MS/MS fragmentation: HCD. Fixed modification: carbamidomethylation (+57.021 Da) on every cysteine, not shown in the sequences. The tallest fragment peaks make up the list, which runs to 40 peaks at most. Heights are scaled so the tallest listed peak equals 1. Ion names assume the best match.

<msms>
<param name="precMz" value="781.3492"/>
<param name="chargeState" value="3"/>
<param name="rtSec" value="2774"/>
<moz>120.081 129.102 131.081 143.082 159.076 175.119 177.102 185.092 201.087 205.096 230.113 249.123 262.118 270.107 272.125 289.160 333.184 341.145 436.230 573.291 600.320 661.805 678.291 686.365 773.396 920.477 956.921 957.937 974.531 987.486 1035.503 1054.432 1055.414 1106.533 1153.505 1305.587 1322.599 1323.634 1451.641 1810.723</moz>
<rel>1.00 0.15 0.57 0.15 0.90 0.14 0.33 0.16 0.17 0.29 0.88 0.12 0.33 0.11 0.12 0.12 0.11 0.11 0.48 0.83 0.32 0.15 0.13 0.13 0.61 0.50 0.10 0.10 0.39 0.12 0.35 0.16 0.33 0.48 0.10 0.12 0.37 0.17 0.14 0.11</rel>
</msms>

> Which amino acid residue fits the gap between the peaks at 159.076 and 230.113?
The peaks are 71.037 apart, matching alanine (A) with residue mass 71.037.

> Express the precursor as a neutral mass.
Applying (m/z − 1.00728) × 3 yields 2341.026 Da.

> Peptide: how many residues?
Length: 21 residues.

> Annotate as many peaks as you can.
120.081	immonium F
159.076	b2
230.113	b3
573.291	y4
773.396	y6
131.081	a2
920.477	y7
1106.533	y9
436.230	y3
1322.599	y11
1035.503	y8
262.118	internal-FN
201.087	internal-AE
661.805	y11^2
143.082	internal-AA
175.119	y1
1451.641	y12
686.365	y5
272.125	internal-AAE
289.160	y2
1305.587	y11-17
956.921	y16^2

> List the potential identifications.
{"SAAAEFENAESEADFSIHFNR": 0.99}

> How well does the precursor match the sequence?
m/z calculated: 781.3488. Resulting error: +0.4 ppm.

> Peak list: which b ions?
b2 and b3.